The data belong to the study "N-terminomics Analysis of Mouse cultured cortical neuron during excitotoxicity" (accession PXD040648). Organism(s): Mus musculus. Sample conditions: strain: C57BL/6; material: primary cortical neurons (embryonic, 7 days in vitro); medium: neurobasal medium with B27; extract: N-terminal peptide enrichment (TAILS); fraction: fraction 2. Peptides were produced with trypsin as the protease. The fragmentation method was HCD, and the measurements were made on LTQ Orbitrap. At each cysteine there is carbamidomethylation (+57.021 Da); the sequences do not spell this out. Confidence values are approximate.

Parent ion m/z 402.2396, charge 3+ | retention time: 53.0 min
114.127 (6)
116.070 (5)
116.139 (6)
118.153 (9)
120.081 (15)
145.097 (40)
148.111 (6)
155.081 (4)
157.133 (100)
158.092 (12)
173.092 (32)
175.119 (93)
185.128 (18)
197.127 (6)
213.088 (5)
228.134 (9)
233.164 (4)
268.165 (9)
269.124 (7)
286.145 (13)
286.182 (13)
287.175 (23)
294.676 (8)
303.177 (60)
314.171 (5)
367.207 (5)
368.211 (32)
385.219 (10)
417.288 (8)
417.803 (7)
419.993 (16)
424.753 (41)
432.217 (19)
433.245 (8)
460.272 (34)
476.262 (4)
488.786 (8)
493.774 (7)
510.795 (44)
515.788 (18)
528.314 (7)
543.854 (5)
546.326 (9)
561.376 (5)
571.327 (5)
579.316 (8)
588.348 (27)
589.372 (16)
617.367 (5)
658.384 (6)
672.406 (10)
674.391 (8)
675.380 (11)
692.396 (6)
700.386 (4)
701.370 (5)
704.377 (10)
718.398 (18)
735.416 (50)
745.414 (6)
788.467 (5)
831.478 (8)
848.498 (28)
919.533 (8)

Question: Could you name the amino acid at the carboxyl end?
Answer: Arginine (R).

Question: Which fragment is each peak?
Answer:
m/z 175.119: y1
m/z 303.177: y2
m/z 432.217: y3
m/z 588.348: y4
m/z 294.676: y4^2
m/z 735.416: y5
m/z 368.211: y5^2
m/z 848.498: y6
m/z 424.753: y6^2
m/z 919.533: y7
m/z 460.272: y7^2
m/z 510.795: y8^2
m/z 185.128: b2
m/z 617.367: b6
m/z 158.092: y1-NH3
m/z 831.478: y6-NH3
m/z 268.165: b3-H2O
m/z 157.133: a2
m/z 589.372: a6
m/z 145.097: int(TA-CO)
m/z 155.081: int(TA-H2O)
m/z 173.092: int(TA)
m/z 417.288: int(LFK(+28.03))
m/z 433.245: int(FK(+28.03)E)
m/z 546.326: int(LFK(+28.03)E)
m/z 120.081: immonium F

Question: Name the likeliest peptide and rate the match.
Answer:
1) ALTALFK(+28.03)EQR [0.90]